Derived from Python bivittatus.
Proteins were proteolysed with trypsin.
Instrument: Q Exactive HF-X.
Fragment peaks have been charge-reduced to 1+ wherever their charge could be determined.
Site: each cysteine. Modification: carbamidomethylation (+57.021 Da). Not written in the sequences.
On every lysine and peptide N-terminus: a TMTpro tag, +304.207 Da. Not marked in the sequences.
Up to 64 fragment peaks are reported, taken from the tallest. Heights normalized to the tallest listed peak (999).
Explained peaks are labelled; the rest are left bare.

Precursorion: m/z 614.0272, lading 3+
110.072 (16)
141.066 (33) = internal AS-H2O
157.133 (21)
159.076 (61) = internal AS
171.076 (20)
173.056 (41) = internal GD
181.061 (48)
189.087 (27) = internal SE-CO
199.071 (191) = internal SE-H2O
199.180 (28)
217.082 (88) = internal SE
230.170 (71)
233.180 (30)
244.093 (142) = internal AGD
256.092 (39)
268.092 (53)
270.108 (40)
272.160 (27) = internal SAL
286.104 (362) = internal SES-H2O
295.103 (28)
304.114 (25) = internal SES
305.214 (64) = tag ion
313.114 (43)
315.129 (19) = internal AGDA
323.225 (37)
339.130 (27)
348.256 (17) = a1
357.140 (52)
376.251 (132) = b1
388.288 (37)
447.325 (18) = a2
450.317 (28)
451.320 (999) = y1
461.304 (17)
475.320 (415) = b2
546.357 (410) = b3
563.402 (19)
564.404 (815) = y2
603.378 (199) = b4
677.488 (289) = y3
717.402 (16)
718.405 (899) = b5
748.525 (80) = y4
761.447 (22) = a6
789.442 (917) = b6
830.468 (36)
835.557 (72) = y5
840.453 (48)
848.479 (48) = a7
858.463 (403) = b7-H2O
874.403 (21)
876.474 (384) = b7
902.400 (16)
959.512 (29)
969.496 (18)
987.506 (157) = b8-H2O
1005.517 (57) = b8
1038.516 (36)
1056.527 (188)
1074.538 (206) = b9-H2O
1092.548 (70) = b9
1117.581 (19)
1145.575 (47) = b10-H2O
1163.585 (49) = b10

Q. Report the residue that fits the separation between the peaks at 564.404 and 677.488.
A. Delta = 113.084; match: leucine or isoleucine (L/I) (residue mass 113.084).

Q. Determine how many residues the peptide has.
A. Residue count: 13.

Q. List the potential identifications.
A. AVAGDASESALLK [0.99]

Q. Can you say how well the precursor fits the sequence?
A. With a calculated m/z of 614.0272, the error comes to -0.1 ppm.